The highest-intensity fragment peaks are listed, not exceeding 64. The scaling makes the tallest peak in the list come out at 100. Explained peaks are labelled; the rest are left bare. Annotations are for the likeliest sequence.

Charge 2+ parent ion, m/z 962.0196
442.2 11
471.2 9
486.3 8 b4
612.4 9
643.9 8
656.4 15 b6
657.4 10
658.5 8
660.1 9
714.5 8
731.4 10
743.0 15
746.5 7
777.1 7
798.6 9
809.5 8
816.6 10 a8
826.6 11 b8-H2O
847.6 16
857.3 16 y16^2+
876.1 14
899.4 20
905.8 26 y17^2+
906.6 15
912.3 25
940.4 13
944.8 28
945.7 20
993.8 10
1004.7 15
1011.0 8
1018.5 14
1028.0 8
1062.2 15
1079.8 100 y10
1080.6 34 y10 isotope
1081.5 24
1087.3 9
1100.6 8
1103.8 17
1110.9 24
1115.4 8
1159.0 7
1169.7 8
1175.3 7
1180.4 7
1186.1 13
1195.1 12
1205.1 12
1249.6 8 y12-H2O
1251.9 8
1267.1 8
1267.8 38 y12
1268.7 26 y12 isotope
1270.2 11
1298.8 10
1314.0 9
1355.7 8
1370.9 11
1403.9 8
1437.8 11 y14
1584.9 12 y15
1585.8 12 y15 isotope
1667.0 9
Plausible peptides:
- LPQFGISTPGSDLDINIK[Label:13C(6)15N(2)]	probable
Modified residues: a heavy SILAC label on K18 | Calculated monoisotopic mass: 1922.0240 Da | Error: +0.3 ppm | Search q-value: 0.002 | Protein: AHNAK nucleoprotein (Ahnak, E9Q616) | Protein positions: 5188-5205

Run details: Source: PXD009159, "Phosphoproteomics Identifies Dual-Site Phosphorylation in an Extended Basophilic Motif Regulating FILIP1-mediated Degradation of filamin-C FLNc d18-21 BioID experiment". The material is from Mus musculus. Enzymatic digestion was performed using trypsin. MS/MS acquired on LTQ Orbitrap Elite. Fragment tolerance: 0.5 m/z.